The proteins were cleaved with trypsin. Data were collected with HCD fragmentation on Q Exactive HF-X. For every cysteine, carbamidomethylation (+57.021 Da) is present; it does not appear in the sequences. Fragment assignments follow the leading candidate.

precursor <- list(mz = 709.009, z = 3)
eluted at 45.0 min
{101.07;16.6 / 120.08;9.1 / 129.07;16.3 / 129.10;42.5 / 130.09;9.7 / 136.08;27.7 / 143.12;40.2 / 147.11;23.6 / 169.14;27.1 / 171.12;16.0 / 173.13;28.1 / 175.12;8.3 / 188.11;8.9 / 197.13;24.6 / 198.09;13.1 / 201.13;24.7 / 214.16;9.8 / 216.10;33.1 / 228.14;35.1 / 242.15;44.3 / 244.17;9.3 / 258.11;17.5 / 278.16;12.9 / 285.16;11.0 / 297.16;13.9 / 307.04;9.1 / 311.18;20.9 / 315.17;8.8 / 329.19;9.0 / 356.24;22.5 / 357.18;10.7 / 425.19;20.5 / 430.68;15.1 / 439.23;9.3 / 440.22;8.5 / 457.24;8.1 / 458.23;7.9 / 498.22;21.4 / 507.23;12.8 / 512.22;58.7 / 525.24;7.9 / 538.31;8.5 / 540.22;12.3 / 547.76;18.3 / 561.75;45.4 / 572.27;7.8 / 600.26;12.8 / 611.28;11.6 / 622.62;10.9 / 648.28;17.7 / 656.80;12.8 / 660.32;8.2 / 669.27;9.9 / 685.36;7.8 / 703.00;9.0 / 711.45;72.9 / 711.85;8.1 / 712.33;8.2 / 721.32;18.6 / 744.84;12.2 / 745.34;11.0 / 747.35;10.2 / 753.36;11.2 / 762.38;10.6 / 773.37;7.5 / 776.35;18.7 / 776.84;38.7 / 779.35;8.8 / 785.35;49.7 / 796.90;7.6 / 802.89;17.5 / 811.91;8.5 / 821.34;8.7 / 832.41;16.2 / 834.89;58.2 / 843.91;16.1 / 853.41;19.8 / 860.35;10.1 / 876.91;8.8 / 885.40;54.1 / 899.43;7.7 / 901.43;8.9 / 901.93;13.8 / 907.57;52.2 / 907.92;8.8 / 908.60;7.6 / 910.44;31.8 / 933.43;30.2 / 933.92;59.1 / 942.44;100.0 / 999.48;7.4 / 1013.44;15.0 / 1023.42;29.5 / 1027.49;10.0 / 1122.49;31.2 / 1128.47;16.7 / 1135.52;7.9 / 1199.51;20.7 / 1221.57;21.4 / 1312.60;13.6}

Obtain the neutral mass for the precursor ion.
By the relation M = (m/z − 1.00728) × 3, M is 2124.005 Da.

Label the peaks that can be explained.
a2 = 101.07, b2 = 129.07, y1-H2O = 129.10, y1-NH3 = 130.09, internal GI-CO = 143.12, y1 = 147.11, internal GI = 171.12, internal TV-CO = 173.13, internal NT-CO = 188.11, internal NT-H2O = 198.09, internal TV = 201.13, a3 = 214.16, internal NT = 216.10, internal IN = 228.14, b3 = 242.15, internal QE = 258.11, y2 = 278.16, internal GIN = 285.16, internal NTV-H2O = 297.16, internal INT-H2O = 311.18, internal NTV = 315.17, internal INT = 329.19, internal VQE = 357.18, y3 = 425.19, b5-H2O = 439.23, b5-NH3 = 440.22, b5 = 457.24, internal TVQE = 458.23, y8-H2O++ = 498.22, y8++ = 507.23, b6-H2O = 538.31, y4 = 540.22, y10++ = 600.26, y11++ = 656.80, y5 = 669.27, precursor-H2O+++ = 703.00, y12-H2O++ = 712.33, y12++ = 721.32, y13-CH4SO++ = 753.36, y13-H2O++ = 776.35, y13-NH3++ = 776.84, y13++ = 785.35, y14-CH4SO++ = 802.89, y14++ = 834.89, y15-CH4SO++ = 853.41, y15-NH3++ = 876.91, y15++ = 885.40, y16-CH4SO++ = 910.44, y16-H2O++ = 933.43, y16-NH3++ = 933.92, y16++ = 942.44, y8 = 1013.44, y18++ = 1027.49, y9 = 1128.47, y10 = 1199.51, y11 = 1312.60

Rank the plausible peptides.
1. AGINTVQELADKSEEDM[Oxidation]MK | 95%
2. AGINTVQELADKSEEDMM[Oxidation]K | 5%
The doubt is over which residue is modified.

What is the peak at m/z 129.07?
The ion b2 accounts for m/z 129.07: the first 2 residues (AG), charge 1+.